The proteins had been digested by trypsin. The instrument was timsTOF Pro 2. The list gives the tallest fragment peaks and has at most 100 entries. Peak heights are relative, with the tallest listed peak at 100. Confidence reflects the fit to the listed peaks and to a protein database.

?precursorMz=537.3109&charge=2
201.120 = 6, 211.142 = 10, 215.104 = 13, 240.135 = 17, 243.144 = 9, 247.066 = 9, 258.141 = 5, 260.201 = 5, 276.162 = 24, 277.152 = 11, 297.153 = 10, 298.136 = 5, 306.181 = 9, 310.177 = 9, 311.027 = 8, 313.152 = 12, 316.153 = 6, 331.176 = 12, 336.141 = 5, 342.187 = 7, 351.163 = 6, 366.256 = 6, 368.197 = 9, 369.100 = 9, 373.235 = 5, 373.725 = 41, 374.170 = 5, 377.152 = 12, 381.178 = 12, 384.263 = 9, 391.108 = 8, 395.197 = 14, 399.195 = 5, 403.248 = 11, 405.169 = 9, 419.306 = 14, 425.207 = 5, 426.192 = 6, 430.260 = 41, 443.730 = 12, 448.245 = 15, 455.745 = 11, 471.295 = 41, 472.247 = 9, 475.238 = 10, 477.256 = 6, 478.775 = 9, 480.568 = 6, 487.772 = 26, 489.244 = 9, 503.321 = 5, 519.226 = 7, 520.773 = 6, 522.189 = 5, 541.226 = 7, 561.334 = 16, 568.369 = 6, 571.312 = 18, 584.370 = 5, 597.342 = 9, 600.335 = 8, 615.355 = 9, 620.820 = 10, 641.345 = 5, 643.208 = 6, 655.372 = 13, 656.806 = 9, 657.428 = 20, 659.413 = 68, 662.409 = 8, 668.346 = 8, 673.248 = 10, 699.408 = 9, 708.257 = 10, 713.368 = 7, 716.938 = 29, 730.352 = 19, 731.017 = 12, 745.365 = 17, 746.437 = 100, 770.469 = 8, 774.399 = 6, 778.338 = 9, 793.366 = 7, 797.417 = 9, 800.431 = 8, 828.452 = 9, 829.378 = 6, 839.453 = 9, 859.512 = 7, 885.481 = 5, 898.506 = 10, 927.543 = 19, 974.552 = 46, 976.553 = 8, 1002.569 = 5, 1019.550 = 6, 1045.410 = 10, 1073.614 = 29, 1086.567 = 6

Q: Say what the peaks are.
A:
mz,ion
503.321,y4
659.413,y6 +GV
746.437,y7 +S
373.725,y7(2+)
859.512,y8 +I
430.260,y8(2+)
974.552,y9 +D
487.772,y9(2+)
215.104,b2 +VD
472.247,b5 +ISG
571.312,b6 +V
699.408,b7 +K
258.141,y2-H2O
584.370,y5-H2O
478.775,y9-H2O(2+)
310.177,b3-H2O
455.745,b9-NH3(2+)
316.153,internal DIS
384.263,internal GVKV

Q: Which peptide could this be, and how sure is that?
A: VDISGVKVEK
Match probability: 0.99

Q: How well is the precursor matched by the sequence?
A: The computed m/z is 537.3137; the error is therefore -5.2 ppm.

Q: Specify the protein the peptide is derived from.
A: 60S ribosomal protein L6 (CFC21_088134, A0A9R1IJR2), residues 132 to 141.